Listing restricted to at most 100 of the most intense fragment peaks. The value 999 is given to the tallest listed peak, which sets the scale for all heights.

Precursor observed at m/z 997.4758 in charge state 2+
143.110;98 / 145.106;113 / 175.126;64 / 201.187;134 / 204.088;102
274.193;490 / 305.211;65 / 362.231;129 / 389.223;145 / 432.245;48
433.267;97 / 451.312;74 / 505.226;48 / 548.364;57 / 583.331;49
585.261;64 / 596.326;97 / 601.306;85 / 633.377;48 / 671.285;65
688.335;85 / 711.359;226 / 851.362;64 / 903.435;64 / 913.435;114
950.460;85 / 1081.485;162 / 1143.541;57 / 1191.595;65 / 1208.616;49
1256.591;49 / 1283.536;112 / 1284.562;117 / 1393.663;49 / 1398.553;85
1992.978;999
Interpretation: [iTRAQ8plex]-GAYDSDMVYSPDDVR (very strong, 99%)
Molecular formula: C78[13C]7H128N21[15N]O31S | Intensity explained: 41% | Backbone bonds with an ion: 10 of 14
Fragment matches: y2 at 274.19 | intact tag at 305.21 | b1 at 362.23 | b2 at 433.27 | b3 at 596.33 | y5 at 601.31 | y6 at 688.34 | b4 at 711.36 | b6 at 913.44 | y8 at 950.46 | y9 at 1081.49 | b8 at 1143.54 | y11 at 1283.54

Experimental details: organism=Arachis hypogaea. Experimental condition: run type: fraction series; material: shell; extract: high-pH reversed-phase peptide fraction; itraq channels: mixed treatment conditions. The proteins underwent trypsin digestion. The measurements were made on TripleTOF 5600.